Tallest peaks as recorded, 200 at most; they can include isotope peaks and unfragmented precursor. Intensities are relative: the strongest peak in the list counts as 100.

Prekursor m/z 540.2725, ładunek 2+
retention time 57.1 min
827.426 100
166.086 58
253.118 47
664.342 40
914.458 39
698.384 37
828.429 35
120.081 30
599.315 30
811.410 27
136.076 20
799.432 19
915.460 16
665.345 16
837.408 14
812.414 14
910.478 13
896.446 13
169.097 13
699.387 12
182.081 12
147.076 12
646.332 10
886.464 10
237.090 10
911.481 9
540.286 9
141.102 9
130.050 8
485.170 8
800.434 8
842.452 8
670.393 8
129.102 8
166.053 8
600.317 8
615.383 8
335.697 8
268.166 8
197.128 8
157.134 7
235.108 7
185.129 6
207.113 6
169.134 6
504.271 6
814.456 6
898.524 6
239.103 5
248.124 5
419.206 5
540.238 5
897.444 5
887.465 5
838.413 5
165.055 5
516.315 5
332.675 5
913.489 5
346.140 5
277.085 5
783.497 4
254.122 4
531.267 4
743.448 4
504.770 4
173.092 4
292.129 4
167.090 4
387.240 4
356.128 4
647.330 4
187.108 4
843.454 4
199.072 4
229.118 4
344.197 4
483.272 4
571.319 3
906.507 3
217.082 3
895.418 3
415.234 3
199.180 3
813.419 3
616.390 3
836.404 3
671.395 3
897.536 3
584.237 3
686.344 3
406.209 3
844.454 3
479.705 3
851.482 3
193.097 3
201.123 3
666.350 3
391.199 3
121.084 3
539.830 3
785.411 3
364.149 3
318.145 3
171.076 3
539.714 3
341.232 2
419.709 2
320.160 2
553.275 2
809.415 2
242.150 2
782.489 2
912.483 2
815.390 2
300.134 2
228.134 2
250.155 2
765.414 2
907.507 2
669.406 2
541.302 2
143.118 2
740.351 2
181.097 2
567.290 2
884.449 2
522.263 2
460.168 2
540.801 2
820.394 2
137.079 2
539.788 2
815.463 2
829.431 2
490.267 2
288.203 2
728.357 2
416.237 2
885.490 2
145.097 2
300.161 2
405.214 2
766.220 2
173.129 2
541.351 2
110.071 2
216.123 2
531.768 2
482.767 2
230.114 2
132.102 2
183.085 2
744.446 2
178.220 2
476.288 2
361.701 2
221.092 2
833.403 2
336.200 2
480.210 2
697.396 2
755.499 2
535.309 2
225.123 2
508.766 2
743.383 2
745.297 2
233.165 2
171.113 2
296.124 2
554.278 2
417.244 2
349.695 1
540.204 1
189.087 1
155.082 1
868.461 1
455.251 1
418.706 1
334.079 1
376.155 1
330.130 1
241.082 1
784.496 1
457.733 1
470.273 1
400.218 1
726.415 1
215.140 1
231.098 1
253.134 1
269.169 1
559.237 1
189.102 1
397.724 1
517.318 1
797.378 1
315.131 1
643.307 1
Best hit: ALREEVESF
Estimated confidence: very high
Modifications: none; Chemical formula: C47H74N12O17; Calculated monoisotopic mass: 1078.5295 Da; Matched intensity: 47%; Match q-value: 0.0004; Taxon: Homo sapiens; Precursor neutral mass: 1078.530 Da; Order not shown by the fragments: A1-L2
Fragment matches: 166.086: y1 | 253.118: y2 | 895.418: y7 | 185.129: b2 | 341.232: b3 | 470.273: b4 | 599.315: b5 | 300.161: b5++ | 698.384: b6 | 349.695: b6++ | 827.426: b7 | 914.458: b8 | 457.733: b8++ | 235.108: y2-H2O | 364.149: y3-H2O | 809.415: b7-H2O | 405.214: b7-H2O++ | 896.446: b8-H2O | 157.134: a2 | 571.319: a5 | 670.393: a6 | 799.432: a7 | 886.464: a8 | 531.267: precursor-H2O++ | 189.087: internal-ES-CO | 199.072: internal-ES-H2O | 201.123: internal-EV-CO | 217.082: internal-ES | 229.118: internal-EV | 120.081: immonium F | 121.084: immonium F isotope | 167.090: y1 isotope | 254.122: y2 isotope | 531.768: precursor-H2O++ isotope | 600.317: b5 isotope | 671.395: a6 isotope | 699.387: b6 isotope | 800.434: a7 isotope | 828.429: b7 isotope | 829.431: b7 2nd isotope | 887.465: a8 isotope | 897.444: b8-H2O isotope | 915.460: b8 isotope

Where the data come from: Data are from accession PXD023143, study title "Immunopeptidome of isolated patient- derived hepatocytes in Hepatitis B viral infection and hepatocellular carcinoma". The biological material was derived from Homo sapiens. Recorded for this sample: extract: HLA-I bound peptides (immunoprecipitation). No protease was added before measurement. Note that the data were acquired on Orbitrap Fusion Lumos with HCD fragmentation.